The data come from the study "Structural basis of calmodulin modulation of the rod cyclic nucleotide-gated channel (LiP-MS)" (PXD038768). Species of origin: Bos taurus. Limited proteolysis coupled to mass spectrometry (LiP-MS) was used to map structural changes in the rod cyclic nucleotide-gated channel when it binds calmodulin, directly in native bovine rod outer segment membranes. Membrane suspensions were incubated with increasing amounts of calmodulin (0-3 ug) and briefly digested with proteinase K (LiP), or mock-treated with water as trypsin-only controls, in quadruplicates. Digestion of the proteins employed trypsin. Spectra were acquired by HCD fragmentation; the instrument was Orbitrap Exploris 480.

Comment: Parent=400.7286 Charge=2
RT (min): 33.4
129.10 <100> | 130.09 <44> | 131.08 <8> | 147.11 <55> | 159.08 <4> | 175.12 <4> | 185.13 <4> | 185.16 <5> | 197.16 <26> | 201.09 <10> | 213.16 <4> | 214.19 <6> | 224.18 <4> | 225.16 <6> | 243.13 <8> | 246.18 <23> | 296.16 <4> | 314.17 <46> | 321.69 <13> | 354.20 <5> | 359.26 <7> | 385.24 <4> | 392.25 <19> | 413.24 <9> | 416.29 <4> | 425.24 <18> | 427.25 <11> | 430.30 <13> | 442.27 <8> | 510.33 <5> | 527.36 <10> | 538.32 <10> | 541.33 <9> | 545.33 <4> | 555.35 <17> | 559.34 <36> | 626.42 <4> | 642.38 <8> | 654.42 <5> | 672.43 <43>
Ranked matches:
#1 ASPELGVK	0.98
Theoretical neutral mass: 799.4440 Da | Precursor mass error: -1.6 ppm | Intensity explained: 43% | Measured neutral mass: 799.443 Da | Termini: one end was not made by the enzyme
Annotated peaks:
y1-H2O 129.10
y1 147.11
y1-NH3 130.09
y2 246.18
y6^2 321.69
a2 131.08
y6 642.38
b2 159.08
y5 545.33
y4 416.29